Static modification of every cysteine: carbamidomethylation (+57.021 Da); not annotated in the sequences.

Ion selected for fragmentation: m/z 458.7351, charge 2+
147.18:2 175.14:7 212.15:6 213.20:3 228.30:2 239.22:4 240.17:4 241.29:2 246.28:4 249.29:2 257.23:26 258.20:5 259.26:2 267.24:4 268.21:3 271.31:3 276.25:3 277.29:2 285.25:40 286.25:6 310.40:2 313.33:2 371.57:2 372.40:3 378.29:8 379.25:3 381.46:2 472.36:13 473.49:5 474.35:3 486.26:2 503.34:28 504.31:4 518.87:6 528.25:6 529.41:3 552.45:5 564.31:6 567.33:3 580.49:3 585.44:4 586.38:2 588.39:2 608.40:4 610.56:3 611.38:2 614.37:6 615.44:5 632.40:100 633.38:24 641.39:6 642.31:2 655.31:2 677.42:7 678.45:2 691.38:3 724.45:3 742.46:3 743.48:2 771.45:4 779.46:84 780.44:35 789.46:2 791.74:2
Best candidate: HFENLTR
Estimated confidence: confident, 99%
Could also be: nothing close
PTMs: none
Molecular formula: C40H61N13O12
Calculated monoisotopic mass: 915.4563 Da
Error: -0.7 ppm
Matched intensity: 69%
Bonds covered: 6 of 6
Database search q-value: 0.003
Order not shown by the fragments: none
Peak identities:
175.14	y_1
257.23	a_2
267.24	b_2-H2O
276.25	y_2
285.25	b_2
503.34	y_4
504.31	y_4 13C
528.25	b_4
614.37	y_5-H2O
632.40	y_5
633.38	y_5 13C
641.39	b_5
642.31	b_5 13C
724.45	b_6-H2O
742.46	b_6
779.46	y_6
780.44	y_6 13C

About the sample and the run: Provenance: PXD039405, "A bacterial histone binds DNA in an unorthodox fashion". Sample details: organism: Bdellovibrio bacteriovorus; material: cells; extract: sucrose gradient top fraction (soluble cytosolic proteins); method: LTQ Orbitrap Velos, CID, 120 min stepped gradient. Protein digestion was performed with trypsin. Peptides were fragmented with CID. Fragment m/z values are accurate only to about 0.5.